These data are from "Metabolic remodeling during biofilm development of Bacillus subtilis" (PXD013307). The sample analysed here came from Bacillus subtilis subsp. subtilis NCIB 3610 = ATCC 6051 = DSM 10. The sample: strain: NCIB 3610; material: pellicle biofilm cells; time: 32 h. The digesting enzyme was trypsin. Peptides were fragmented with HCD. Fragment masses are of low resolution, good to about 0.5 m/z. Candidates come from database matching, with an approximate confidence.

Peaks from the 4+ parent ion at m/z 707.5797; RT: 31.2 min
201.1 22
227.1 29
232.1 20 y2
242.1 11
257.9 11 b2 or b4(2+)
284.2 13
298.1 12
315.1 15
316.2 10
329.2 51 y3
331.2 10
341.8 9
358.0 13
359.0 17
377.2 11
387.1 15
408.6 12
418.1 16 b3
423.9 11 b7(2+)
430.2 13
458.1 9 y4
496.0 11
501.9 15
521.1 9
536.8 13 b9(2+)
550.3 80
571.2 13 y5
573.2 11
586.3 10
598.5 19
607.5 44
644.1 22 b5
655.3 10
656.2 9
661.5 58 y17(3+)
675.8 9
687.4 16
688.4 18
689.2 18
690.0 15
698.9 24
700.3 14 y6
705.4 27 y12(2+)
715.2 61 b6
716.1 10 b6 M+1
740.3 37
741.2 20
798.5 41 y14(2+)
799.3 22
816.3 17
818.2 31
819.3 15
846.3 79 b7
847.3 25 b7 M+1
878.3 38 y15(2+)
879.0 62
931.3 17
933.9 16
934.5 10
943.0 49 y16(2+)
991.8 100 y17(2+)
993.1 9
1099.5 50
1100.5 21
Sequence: TRC(cam)PEAMPEC(cam)GESRPQLQEIEPGR
Confidence in the match: secure
Formula: C114H187N37O41S3
Intensity explained: 44%
Bond coverage: 13 of 23
Protein's organism: Bacillus subtilis
Measured neutral mass: 2826.290 Da
Order taken from the database: T1-C3, P4-E5, G11-E12, S13-Q18, G23-R24